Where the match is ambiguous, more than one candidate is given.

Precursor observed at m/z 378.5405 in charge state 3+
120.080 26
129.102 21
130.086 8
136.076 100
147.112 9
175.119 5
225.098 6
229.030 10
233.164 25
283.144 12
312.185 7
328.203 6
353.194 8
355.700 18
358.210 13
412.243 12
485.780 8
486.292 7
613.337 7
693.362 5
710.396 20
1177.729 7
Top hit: YFISHKPNK
Match confidence: 0.99
PTMs: none; Chemical formula: C54H80N14O13; Precursor error: -2.9 ppm; Intensity explained: 80%; Protein's organism: Homo sapiens; Precursor neutral mass: 1132.600 Da; Residues the ladder does not order: H5-K6, P7-N8
Fragment matches: 120.08 immonium F, 129.10 y1-H2O, 130.09 y1-NH3, 136.08 immonium Y, 147.11 y1, 225.10 internal SH, 283.14 a2, 312.19 y5++, 353.19 internal SHK, 355.70 y6++, 358.21 y3, 412.24 y7++, 485.78 y8++, 693.36 y6-NH3, 710.40 y6

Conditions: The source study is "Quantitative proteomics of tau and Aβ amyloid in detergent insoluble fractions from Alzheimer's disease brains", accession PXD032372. Sampled organism(s): Homo sapiens. The sample: material: frontal cortex; clinical group: Alzheimer's disease. Digestion protease: trypsin. Instrument and fragmentation method: Orbitrap Eclipse, HCD.